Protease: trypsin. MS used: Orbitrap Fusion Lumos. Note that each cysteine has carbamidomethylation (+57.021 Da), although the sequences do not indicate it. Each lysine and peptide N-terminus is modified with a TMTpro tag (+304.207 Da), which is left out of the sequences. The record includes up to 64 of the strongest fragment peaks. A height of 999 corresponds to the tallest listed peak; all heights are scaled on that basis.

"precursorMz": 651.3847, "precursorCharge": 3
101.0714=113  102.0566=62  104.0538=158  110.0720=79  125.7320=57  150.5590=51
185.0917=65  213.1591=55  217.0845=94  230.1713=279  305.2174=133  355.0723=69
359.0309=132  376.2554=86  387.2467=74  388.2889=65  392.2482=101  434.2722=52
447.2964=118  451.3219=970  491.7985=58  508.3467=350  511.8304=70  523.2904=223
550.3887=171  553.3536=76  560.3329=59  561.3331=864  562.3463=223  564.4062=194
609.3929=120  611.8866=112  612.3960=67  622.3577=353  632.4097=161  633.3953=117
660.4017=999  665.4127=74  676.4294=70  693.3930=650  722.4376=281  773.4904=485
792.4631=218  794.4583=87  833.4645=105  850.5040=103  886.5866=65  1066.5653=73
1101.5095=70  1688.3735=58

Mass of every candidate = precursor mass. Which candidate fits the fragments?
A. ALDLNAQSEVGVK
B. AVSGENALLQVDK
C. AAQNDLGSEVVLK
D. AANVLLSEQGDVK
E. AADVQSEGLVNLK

Choose D, AANVLLSEQGDVK.

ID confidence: near certain, 99%
Labelled peaks: y_1 (451.3219), y_2 (550.3887), y_3 (665.4127), y_4 (722.4376), y_5 (850.5040), y_7 (1066.5653), b_1 (376.2554), b_2 (447.2964), b_3 (561.3331), b_4 (660.4017), b_5 (773.4904), y_5-NH3 (833.4645), a_4 (632.4097), int. VL (213.1591), int. SE (217.0845), Imm-Q (101.0714), Imm-E (102.0566), tag ion (305.2174)
Probably mixed in: SMVAVMDSDTTGK (3+), giving y_2 (508.3467), b_2 (523.2904), y_3 (609.3929), b_3 (622.3577), b_4 (693.3930), b_5 (792.4631)